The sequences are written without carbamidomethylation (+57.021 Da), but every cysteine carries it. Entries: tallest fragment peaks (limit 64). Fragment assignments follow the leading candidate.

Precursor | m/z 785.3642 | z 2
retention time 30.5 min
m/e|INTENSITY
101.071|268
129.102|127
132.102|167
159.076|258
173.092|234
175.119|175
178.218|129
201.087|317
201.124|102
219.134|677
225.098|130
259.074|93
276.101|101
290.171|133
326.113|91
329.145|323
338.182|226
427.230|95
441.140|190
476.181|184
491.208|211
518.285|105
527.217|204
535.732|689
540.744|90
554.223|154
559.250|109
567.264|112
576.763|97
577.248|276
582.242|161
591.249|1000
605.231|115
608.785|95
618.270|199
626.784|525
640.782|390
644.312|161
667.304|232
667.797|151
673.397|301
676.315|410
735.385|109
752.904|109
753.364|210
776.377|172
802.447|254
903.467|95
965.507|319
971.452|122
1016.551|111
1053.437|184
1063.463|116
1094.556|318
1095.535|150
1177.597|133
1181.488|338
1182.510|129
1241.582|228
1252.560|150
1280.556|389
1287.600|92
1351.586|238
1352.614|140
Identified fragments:
132.102 → y1+ +L
219.134 → y2+ +S
290.171 → y3+ +A
673.397 → y6+ +RQV
802.447 → y7+ +E
965.507 → y8+ +Y
1094.556 → y9+ +E
1241.582 → y10+ +M[Oxidation]
201.087 → b2+ +AE
329.145 → b3+ +Q
476.181 → b4+ +M[Oxidation]
1053.437 → b8+
527.217 → b8++
1181.488 → b9+ +Q
591.249 → b9++
1280.556 → b10+ +V
640.782 → b10++
1351.586 → b11+ +A
201.124 → y2-H2O+
1177.597 → y10-CH4SO+
1352.614 → y11-NH3+
582.242 → b9-H2O++
1287.600 → b11-CH4SO+
173.092 → a2+
1252.560 → a10+
753.364 → precursor-CH4SO++
159.076 → int(AS)
276.101 → int(QM[Oxidation])
101.071 → Q immonium
1182.510 → b9+ iso1
Plausible peptides:
- AEQM[Oxidation]EYERQVASL (firm)
Mods: oxidation on M4
Precursor error: -0.1 ppm
Bond coverage: 11 of 12
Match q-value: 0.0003
Measured neutral mass: 1568.714 Da
Termini: one end was not made by the enzyme
Stretches of unproven order: A1-E2

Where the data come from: Conditions of this sample: run type: standard; material: synthetic tryptic peptide pool. Spectra were acquired by HCD fragmentation; the instrument was Orbitrap Fusion ETD. These are synthetic peptides, not a digest.